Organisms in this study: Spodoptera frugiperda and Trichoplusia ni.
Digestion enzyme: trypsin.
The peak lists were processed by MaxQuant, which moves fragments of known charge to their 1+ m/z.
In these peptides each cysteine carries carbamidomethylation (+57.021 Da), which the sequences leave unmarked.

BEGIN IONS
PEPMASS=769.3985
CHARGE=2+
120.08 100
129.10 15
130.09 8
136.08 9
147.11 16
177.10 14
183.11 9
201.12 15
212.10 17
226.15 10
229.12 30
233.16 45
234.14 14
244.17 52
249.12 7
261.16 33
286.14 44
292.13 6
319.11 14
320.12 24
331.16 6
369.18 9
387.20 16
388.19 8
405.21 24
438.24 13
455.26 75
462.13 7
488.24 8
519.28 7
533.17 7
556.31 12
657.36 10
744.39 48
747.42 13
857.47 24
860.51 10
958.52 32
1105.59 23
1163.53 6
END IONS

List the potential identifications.
LDGFFTISTTPNPK (99%)

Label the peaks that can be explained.
120.08: imm(F)
129.10: y(1)-H2O
130.09: y(1)-NH3
147.11: y(1)
201.12: a(2)
212.10: int(PN)
226.15: y(2)-H2O
229.12: b(2)
244.17: y(2)
249.12: int(FT)
286.14: b(3)
320.12: int(DGF)
438.24: y(4)-NH3
455.26: y(4)
556.31: y(5)
657.36: y(6)
744.39: y(7)
857.47: y(8)
958.52: y(9)
1105.59: y(10)

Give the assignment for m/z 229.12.
m/z 229.12 = b(2); the first 2 residues (LD), charge 1+.

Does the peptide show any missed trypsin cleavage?
Missed cleavages: none.

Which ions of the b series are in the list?
b2 and b3.

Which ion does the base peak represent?
That's imm(F) at m/z 120.08, in other words the immonium ion of phenylalanine.